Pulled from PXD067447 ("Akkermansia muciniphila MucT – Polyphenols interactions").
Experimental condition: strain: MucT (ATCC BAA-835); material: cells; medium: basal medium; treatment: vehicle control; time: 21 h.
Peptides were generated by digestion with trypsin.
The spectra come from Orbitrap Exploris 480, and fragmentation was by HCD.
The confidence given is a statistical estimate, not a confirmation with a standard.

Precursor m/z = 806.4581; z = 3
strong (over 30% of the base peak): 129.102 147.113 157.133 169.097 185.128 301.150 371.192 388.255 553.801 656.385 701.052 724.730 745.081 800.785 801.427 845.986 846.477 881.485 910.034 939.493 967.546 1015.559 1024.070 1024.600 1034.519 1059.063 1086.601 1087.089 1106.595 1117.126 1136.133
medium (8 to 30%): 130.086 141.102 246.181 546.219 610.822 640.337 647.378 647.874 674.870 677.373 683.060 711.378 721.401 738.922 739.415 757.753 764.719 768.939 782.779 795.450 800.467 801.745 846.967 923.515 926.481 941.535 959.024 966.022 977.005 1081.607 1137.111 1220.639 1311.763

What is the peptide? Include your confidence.
ALADLDKTIKKNPQGLAHDAAVK, probability 0.99

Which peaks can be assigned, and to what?
* 147.113 = y1
* 246.181 = y2
* 388.255 = y4
* 640.337 = y6
* 711.378 = y7
* 881.485 = y9
* 1106.595 = y11
* 553.801 = y11^2
* 1220.639 = y12
* 610.822 = y12^2
* 674.870 = y13^2
* 738.922 = y14^2
* 795.450 = y15^2
* 845.986 = y16^2
* 910.034 = y17^2
* 967.546 = y18^2
* 1081.607 = y20^2
* 721.401 = y20^3
* 1117.126 = y21^2
* 745.081 = y21^3
* 782.779 = y22^3
* 185.128 = b2
* 371.192 = b4
* 941.535 = b9
* 1311.763 = b12
* 656.385 = b12^2
* 768.939 = b14^2
* 1015.559 = b19^2
* 1086.601 = b21^2
* 1136.133 = b22^2
* 129.102 = y1-18
* 130.086 = y1-17
* 959.024 = y18-17^2
* 923.515 = b9-18
* 647.378 = b12-18^2
* 647.874 = b12-17^2
* 157.133 = a2
* 800.785 = prec-17^3